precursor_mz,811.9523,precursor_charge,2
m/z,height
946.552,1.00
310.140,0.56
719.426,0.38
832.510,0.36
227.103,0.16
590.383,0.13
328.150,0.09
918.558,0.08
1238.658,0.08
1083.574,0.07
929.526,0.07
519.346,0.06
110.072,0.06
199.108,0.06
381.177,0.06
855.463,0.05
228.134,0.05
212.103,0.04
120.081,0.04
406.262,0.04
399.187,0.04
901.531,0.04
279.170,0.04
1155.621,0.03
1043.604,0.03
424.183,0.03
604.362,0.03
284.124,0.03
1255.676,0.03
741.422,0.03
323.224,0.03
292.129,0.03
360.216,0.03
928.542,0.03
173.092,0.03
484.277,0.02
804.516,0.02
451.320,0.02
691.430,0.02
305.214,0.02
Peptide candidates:
1) (+304.21)-TLAELNPETALF, 99%
Molecular formula: C68[13C]7H120N14[15N]2O23
Theoretical neutral mass: 1621.8888 Da
Precursor mass error: +0.8 ppm
Cleavages seen: 8 of 11
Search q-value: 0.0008
Precursor neutral mass: 1621.890 Da
Ion assignments:
m/z 946.552: b6
m/z 310.140: int(PET-H2O)
m/z 719.426: b4
m/z 832.510: b5
m/z 227.103: int(PE)
m/z 590.383: b3
m/z 328.150: int(PET)
m/z 918.558: a6
m/z 929.526: b6-NH3
m/z 519.346: b2
m/z 199.108: int(PE-CO)
m/z 228.134: int(LN)
m/z 212.103: int(NP)
m/z 120.081: F immonium
m/z 406.262: b1
m/z 399.187: int(PETA)
m/z 279.170: y2
m/z 1155.621: b8-NH3
m/z 1043.604: b7
m/z 1255.676: b9-H2O
m/z 928.542: b6-H2O
m/z 173.092: int(TA)
m/z 804.516: a5
m/z 691.430: a4
m/z 305.214: cleaved tag

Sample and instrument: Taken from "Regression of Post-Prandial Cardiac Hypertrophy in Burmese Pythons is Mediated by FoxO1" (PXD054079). Sample organism: Python bivittatus. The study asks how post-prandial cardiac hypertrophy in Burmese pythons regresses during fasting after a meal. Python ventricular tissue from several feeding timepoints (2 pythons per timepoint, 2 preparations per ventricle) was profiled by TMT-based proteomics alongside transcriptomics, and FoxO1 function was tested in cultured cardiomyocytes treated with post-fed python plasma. Recorded for this sample: material: heart ventricle tissue; mixed: pooled feeding timepoints (TMT multiplex). The protein sample was treated with trypsin for digestion. Instrument = Q Exactive HF-X. Fragments with a clear isotope pattern were recalculated as singly charged ions.